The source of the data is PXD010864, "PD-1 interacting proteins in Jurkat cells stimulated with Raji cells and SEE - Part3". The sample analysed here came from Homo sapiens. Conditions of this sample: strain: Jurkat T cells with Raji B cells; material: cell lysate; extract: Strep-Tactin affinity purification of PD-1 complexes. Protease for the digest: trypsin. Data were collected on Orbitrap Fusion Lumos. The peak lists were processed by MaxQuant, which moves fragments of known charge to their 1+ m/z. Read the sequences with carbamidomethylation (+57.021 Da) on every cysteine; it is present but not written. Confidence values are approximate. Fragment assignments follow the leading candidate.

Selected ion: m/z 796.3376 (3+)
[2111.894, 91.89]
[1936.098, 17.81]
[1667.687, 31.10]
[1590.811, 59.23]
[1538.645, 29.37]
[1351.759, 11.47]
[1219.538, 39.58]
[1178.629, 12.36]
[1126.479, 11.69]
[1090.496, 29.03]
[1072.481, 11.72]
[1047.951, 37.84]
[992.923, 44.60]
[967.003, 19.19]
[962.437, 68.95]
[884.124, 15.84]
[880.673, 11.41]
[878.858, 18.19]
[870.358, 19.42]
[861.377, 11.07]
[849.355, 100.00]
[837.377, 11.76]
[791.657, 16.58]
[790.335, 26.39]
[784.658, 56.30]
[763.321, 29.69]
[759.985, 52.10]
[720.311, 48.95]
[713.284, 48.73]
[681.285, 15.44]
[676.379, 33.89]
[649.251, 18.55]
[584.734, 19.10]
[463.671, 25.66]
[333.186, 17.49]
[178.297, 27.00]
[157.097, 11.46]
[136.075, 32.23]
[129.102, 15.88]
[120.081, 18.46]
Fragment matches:
  849.355 y7
  2111.894 y17
  962.437 y8
  720.311 y6
  1219.538 y10
  1667.687 b13
  1538.645 b12
  1090.496 y9
  790.335 precursor-H2O+++
  878.858 y14++
  333.186 y3
  1072.481 y9-H2O
Best hit: M(ox)QQNIQELEEQLEEEESAR and a calcium ion in place of two protons (+37.947 Da), position not fixed by the fragments 0.40
Measured neutral mass: 2385.991 Da